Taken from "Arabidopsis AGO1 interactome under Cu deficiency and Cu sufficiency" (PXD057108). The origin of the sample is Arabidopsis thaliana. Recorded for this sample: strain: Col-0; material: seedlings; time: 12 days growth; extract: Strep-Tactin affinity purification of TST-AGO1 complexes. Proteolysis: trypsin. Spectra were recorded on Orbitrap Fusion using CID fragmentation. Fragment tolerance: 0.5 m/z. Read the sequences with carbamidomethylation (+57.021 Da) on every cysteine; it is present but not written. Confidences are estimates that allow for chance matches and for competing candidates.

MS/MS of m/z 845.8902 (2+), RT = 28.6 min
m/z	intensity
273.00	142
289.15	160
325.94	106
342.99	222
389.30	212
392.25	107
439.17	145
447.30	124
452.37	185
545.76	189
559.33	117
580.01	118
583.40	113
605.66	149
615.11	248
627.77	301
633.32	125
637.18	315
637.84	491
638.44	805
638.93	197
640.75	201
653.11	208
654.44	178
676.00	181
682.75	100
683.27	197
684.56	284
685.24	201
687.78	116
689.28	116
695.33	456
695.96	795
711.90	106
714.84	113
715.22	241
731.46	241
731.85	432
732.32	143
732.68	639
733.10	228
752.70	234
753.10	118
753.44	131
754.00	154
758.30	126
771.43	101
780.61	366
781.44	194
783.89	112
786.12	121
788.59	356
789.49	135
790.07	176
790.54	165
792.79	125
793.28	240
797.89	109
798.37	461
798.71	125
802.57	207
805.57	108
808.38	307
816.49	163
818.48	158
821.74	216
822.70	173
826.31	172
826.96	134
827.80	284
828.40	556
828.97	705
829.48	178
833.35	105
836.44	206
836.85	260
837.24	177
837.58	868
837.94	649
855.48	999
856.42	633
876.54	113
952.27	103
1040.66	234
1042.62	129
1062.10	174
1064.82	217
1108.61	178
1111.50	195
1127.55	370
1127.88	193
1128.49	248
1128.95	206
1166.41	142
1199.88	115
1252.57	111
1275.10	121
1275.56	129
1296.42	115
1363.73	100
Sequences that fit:
- SVDDFSGKGNTGSYTR - near certain, 99%
PTMs: none
Molecular formula: C70H107N21O28
Calculated mass: 1689.7594 Da
Error: +3.8 ppm
Explained intensity: 24%
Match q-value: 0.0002
Observed mass: 1689.766 Da
Stretches of unproven order: G7-K8, G12-S13, Y14-R16
Matched peaks:
a4: 389.30
y3: 439.17
y5: 583.40
b6-H2O: 633.32
y12 2+: 637.84
y6: 684.56
y13 2+: 695.33
y14 2+: 753.10
y7: 798.37
y15 2+: 802.57
b8-H2O: 818.48
b8: 836.44
y8: 855.48
y8 iso1: 856.42
b9-NH3: 876.54
y10: 1040.66
b11: 1108.61
y11: 1127.55
b13: 1252.57